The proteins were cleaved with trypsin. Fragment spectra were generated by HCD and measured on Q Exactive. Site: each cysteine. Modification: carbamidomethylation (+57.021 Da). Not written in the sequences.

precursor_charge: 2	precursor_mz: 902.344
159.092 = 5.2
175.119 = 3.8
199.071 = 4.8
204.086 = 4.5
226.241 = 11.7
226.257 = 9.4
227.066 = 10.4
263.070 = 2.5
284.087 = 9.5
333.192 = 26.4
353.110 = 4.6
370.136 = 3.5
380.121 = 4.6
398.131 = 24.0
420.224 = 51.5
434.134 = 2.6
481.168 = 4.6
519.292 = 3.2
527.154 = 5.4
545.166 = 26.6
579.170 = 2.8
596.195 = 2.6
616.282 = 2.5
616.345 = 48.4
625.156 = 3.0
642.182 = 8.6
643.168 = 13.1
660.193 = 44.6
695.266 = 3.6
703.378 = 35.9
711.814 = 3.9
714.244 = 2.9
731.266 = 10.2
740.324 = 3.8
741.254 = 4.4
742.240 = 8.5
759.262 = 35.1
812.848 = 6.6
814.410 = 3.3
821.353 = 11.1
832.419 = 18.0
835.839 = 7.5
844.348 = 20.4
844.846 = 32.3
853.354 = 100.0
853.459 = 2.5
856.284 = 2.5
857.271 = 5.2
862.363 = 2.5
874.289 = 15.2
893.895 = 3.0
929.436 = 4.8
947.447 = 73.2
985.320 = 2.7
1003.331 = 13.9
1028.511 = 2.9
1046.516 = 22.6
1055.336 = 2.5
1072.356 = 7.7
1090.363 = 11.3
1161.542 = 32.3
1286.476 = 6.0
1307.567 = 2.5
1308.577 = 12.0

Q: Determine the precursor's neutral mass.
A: In daltons, 1802.673, from (m/z − 1.00728) × 2.

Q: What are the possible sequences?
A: (+42.01)-S(+79.97)DGNM(+15.99)DVDESPVSWK
Probability correct: 0.99

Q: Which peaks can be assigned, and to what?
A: imm W at 159.092, b2-H3PO4+ at 227.066, int(M(+15.99)D) at 263.070, b3-H3PO4+ at 284.087, y2+ at 333.192, b4-H3PO4+ at 398.131, y3+ at 420.224, int(DGNM(+15.99)) at 434.134, y4+ at 519.292, b5-H3PO4+ at 545.166, y5+ at 616.345, b6-H3PO4+ at 660.193, y6+ at 703.378, y12++ at 711.814, y13++ at 740.324, b7-H3PO4+ at 759.262, y7-H2O+ at 814.410, y7+ at 832.419, precursor-H3PO4++ at 853.354, b8-H3PO4+ at 874.289, y8-H2O+ at 929.436, y8+ at 947.447, b9-H3PO4+ at 1003.331, y9-H2O+ at 1028.511, y9+ at 1046.516, b10-H3PO4+ at 1090.363, y10+ at 1161.542, b12-H3PO4+ at 1286.476, y11+ at 1308.577